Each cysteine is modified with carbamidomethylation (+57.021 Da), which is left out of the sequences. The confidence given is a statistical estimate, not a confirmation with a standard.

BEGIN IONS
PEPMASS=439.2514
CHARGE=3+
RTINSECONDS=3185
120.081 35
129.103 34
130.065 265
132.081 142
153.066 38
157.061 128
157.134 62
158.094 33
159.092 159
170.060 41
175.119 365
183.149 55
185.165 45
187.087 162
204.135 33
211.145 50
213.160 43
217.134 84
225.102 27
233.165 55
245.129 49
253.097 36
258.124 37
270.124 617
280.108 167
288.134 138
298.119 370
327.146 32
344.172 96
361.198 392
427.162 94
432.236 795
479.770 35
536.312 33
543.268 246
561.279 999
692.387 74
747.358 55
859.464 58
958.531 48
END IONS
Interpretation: PFIVLDRDGVGK, probability 65%
Neutral mass: 1314.732 Da
Interpreted peaks: 120.081 immonium F, 129.103 y1-H2O, 204.135 y2, 217.134 a2, 245.129 b2, 479.770 y9++, 536.312 y10++, 859.464 y8, 958.531 y9

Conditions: The sample was taken from Moorella thermoacetica ATCC 39073. Recorded for this sample: strain: ATCC 39073. The sample was digested using trypsin. Acquisition details: instrument Orbitrap Fusion Lumos, fragmentation HCD.